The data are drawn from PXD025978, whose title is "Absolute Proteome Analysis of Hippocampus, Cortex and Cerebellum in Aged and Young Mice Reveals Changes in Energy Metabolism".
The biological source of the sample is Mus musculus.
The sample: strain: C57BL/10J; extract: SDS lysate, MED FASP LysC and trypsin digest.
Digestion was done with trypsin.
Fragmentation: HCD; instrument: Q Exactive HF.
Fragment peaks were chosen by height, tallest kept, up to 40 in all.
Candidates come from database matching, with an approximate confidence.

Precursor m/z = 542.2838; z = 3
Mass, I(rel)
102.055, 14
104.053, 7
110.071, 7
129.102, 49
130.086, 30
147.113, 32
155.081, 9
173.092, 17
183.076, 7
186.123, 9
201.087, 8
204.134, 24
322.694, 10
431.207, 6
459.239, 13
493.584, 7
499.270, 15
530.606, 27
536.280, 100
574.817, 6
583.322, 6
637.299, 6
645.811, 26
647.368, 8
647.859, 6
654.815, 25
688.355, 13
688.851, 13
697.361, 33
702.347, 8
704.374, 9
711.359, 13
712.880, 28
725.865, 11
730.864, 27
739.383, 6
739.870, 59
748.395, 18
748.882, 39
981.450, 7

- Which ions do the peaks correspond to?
  y1 +K 147.113
y2 +G 204.134
y6^2 322.694
y10^2 583.322
y11^2 +Q 647.368
y12^2 +M 712.880
y13^2 +A 748.395
y13^3 499.270
b2 +EA 201.087
b8 981.450
b11^2 +RGN 654.815
b12^2 +I 711.359
b13^2 +G 739.870
y1-H2O 129.102
y1-NH3 130.086
y2-H2O 186.123
y10-NH3^2 574.817
y12-NH3^2 704.374
y13-H2O^2 739.383
b2-H2O 183.076
b11-H2O^2 645.811
b12-H2O^2 702.347
b13-H2O^2 730.864
a1 102.055
a2 173.092
precursor-H2O^3 536.280
imm. M 104.053
imm. H 110.071

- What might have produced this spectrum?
  EAMQRIHDRGNIGK
Match confidence: 99%